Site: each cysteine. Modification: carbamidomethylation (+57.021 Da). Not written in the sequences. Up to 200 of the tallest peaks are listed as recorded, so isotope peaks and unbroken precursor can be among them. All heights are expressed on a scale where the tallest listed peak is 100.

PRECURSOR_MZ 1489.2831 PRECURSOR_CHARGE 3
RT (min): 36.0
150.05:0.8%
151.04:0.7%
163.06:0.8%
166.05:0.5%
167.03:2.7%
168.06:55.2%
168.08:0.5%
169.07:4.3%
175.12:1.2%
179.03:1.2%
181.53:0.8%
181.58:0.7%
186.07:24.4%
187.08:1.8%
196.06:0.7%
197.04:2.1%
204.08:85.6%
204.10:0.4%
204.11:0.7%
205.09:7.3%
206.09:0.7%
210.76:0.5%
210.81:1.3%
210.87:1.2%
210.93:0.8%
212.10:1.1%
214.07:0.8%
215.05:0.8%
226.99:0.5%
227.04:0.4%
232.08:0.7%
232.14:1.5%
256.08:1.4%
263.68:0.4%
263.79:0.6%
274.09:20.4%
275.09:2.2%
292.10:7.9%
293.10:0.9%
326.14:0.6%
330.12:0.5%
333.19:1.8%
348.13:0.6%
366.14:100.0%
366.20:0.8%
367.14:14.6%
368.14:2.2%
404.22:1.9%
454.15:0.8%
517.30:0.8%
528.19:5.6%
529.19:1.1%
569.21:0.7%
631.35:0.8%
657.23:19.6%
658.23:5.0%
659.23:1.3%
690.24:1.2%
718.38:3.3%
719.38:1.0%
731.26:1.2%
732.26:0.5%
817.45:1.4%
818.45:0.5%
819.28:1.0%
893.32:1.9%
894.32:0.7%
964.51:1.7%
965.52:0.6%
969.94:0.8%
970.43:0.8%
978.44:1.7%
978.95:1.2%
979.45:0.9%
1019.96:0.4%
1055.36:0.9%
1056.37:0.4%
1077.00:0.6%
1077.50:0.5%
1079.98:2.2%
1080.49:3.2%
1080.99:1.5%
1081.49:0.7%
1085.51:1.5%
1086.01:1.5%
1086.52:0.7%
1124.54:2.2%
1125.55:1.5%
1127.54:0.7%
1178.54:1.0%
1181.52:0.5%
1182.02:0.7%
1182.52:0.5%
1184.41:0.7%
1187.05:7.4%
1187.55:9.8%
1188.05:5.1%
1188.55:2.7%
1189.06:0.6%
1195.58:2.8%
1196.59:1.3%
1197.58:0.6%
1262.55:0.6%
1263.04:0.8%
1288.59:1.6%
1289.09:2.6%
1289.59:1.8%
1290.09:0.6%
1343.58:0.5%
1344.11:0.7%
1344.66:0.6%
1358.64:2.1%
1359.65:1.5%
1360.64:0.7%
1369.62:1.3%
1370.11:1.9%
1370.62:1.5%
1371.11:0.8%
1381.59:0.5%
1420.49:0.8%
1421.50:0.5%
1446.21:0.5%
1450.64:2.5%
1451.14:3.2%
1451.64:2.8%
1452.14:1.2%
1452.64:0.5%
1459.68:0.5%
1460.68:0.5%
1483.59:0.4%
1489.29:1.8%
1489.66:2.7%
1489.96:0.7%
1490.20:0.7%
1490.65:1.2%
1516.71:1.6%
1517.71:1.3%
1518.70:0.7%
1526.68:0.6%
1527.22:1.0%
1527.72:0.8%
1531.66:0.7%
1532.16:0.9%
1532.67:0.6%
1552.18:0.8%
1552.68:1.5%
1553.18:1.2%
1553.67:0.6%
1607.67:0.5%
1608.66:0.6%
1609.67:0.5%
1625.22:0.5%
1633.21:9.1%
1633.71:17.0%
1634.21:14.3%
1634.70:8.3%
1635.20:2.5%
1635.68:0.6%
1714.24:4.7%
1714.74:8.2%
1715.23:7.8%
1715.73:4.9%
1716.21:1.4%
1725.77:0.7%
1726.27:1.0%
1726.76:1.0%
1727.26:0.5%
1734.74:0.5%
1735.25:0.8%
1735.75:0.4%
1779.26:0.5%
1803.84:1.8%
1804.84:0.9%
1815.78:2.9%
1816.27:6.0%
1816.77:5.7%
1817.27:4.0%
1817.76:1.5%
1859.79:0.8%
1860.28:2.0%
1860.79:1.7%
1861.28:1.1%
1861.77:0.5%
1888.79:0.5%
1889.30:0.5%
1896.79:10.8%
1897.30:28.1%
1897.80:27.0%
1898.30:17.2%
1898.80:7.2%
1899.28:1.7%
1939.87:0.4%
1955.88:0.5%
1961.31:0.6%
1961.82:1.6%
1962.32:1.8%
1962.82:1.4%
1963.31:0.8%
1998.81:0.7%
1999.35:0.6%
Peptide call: ITPNNNGTYACFVSNLATGR plus an N-glycan near 2296 Da; its composition is open 90%
Precursor neutral mass: 4464.827 Da
Ion assignments:
168.06  HexNAc-2H2O
169.07  HexNAc-2H2O 13C
175.12  y1
186.07  HexNAc-H2O
187.08  HexNAc-H2O 13C
204.08  HexNAc
205.09  HexNAc 13C
206.09  HexNAc 13C2
212.10  int(PN)
232.14  y2
326.14  int(PNN)
333.19  y3
366.14  HexHexNAc
367.14  HexHexNAc 13C
368.14  HexHexNAc 13C2
404.22  y4
528.19  Hex2HexNAc
529.19  Hex2HexNAc 13C
718.38  y7
719.38  y7 13C
817.45  y8
818.45  y8 13C
964.51  y9
965.52  y9 13C
978.44  y18++
978.95  y18++ 13C
979.45  y18++ 13C2
1085.51  Y0++
1086.01  Y0++ 13C
1086.52  Y0++ 13C2
1124.54  y10
1125.55  y10 13C
1187.05  Y1++
1187.55  Y1++ 13C
1188.05  Y1++ 13C2
1188.55  Y1++ 13C3
1195.58  y11
1196.59  y11 13C
1197.58  y11 13C2
1288.59  Y2++
1289.09  Y2++ 13C
1289.59  Y2++ 13C2
1290.09  Y2++ 13C3
1358.64  y12
1359.65  y12 13C
1369.62  Y3++
1370.11  Y3++ 13C
1370.62  Y3++ 13C2
1371.11  Y3++ 13C3
1450.64  Y4++
1451.14  Y4++ 13C
1451.64  Y4++ 13C2
1452.14  Y4++ 13C3
1516.71  y14
1517.71  y14 13C

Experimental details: Digestion enzyme: trypsin. Acquired with HCD fragmentation.